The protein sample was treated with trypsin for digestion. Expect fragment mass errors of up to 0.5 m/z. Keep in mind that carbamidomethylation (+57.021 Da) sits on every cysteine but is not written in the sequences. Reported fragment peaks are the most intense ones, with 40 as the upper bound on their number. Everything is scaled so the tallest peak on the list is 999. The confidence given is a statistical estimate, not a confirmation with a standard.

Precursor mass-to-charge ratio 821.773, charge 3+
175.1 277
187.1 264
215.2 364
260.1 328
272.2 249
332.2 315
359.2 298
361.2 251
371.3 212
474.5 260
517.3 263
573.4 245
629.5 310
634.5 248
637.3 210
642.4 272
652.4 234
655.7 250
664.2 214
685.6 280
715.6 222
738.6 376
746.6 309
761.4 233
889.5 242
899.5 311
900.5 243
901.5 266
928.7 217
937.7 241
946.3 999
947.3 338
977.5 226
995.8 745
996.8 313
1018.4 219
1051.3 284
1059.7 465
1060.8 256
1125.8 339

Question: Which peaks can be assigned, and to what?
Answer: 332.2 y3 +GQK | 517.3 y5 +GK | 746.6 y7 +TQ | 738.6 y13^2 | 946.3 y17^2 | 995.8 y18^2 +V | 664.2 y18^3 | 1059.7 y19^2 +Q | 215.2 b2 +LT | 573.4 b5 +MQV | 637.3 b11^2 | 928.7 y9-H2O | 642.4 b6-H2O | 187.1 a2 | 901.5 b16-NH3^2 or b16-H2O^2

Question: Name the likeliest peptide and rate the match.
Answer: LTMQVSSLQREPFTVTQGKGQK (prob. 0.99)

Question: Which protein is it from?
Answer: Protein DEK (Dek, Q7TNV0), residues 70 to 91.

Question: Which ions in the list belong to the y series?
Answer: y3, y5, y7, y13, y17, y18 and y19.

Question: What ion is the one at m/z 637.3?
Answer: Assignment for m/z 637.3: b11^2, i.e. the first 11 residues (LTMQVSSLQRE), charge 2+.

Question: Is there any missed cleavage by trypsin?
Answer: 2 altogether: after R10 and K19.